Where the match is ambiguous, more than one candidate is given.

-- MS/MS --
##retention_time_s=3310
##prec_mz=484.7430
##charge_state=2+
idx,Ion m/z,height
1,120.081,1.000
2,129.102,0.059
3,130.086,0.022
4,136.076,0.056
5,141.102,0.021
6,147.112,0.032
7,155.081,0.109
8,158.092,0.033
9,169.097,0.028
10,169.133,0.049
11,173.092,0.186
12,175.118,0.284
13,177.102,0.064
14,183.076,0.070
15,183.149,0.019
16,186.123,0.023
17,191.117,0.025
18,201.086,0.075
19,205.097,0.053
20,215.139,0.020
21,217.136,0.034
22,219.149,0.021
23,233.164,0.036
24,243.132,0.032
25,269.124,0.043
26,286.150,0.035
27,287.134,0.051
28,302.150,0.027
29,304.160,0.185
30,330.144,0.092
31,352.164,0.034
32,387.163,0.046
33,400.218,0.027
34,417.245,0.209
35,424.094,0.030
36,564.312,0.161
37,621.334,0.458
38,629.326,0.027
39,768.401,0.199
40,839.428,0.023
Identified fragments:
mz,ion
120.081,imm. F
158.092,y1-17
173.092,a2
175.118,y1
177.102,int(FG-28)
183.076,b2-18
201.086,b2
205.097,int(FG)
215.139,int(IE-28)
243.132,int(IE)
286.150,y2-18
287.134,y2-17
304.160,y2
330.144,b3-18
352.164,int(FGF)
387.163,b4-18
400.218,y3-17
417.245,y3
564.312,y4
621.334,y5
768.401,y6
Shortlist:
1. EAFGFIER (confidence 99%)
Theoretical neutral mass: 967.4763 Da
Mass error: -5.0 ppm
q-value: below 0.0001
Protein match: Cold shock domain-containing protein E1 (Csde1, Q91W50)
Neutral mass: 967.471 Da

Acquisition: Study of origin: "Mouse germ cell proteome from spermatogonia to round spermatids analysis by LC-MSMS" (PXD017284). Biological source: Mus musculus. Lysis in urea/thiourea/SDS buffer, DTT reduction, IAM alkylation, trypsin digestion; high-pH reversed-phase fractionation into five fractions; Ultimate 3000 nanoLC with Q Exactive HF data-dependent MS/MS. The sample: material: male germ cells; time: round spermatids; fraction: fraction 1. The protease here was trypsin. Instrument and fragmentation method: Q Exactive HF, HCD.